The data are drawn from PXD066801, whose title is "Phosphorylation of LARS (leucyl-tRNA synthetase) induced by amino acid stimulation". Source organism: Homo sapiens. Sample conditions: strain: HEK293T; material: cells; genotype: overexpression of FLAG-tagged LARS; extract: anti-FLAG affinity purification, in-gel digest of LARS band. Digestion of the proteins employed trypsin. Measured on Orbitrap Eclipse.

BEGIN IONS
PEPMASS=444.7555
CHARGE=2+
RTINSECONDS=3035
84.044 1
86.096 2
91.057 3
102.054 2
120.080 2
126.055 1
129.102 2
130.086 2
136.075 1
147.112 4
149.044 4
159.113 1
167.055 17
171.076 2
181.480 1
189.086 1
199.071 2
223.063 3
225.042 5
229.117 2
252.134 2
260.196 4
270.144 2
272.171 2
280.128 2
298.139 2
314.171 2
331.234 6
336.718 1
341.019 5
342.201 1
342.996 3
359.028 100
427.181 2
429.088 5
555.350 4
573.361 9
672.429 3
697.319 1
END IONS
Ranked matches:
#1 ESVELALK [99%]
Modified residues: none
Formula: C39H69N9O14
Calculated monoisotopic mass: 887.4964 Da
Matched intensity: 23%
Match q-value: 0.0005
Neutral mass: 887.496 Da
Order not shown by the fragments: E1-S2, E4-L5
Explained peaks:
84.044: immonium E-H2O
86.096: immonium L/I
102.054: a1
129.102: y1-H2O
130.086: y1-NH3
147.112: y1
189.086: a2
199.071: b2-H2O
260.196: y2
298.139: b3-H2O
314.171: int ELA
331.234: y3
336.718: y6++
342.201: int VEL
427.181: b4-H2O
555.350: y5-H2O
573.361: y5
672.429: y6